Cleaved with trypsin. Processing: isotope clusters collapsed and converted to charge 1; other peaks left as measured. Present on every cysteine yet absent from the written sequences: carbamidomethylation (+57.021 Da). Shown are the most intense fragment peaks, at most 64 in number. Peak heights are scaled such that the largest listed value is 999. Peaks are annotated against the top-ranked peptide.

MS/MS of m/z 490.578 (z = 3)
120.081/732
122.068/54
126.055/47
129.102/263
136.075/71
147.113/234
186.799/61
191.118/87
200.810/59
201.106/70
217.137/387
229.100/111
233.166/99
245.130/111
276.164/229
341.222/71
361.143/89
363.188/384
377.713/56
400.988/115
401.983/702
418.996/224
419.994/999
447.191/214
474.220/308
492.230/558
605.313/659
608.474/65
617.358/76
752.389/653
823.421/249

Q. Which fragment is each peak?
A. {"y1": 147.113, "y3": 363.188, "y4": 492.230, "y5": 605.313, "y6": 752.389, "y7": 823.421, "b2": 245.130, "b4": 447.191, "y1-H2O": 129.102, "y4-H2O": 474.220, "a2": 217.137, "Imm-F": 120.081}

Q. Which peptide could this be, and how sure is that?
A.
1. MISDVTAFIESEK (99%)

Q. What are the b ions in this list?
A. b2 and b4.

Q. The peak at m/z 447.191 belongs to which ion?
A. The peak at m/z 447.191 is assigned to b4, which represents the first 4 residues (MISD), charge 1+.

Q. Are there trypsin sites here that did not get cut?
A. Zero missed sites.

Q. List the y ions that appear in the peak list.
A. y1, y3, y4, y5, y6 and y7.